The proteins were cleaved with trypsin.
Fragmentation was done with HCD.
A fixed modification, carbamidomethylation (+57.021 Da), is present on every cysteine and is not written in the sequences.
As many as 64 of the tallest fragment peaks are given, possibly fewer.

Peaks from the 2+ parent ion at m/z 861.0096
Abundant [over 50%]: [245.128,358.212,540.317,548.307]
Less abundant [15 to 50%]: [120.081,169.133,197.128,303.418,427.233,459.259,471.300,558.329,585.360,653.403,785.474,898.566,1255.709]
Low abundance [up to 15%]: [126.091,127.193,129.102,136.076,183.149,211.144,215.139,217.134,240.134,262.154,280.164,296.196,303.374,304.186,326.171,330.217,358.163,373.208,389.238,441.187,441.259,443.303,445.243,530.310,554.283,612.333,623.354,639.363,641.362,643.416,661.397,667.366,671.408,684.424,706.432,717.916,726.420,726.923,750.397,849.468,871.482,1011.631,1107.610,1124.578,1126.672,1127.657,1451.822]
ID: VGIPVEDLLTVPVIEK, probability 0.99
Modified residues: none | Monoisotopic mass: 1720.0022 Da | Precursor error: +1.4 ppm | Observed mass: 1720.005 Da
Assigned peaks:
  129.102 a2
  389.238 y3
  585.360 y5
  684.424 y6
  717.916 y13-17^2
  726.420 y13^2
  726.923 y13^2 iso1
  785.474 y7
  898.566 y8
  1011.631 y9
  1126.672 y10
  1255.709 y11
  1451.822 y13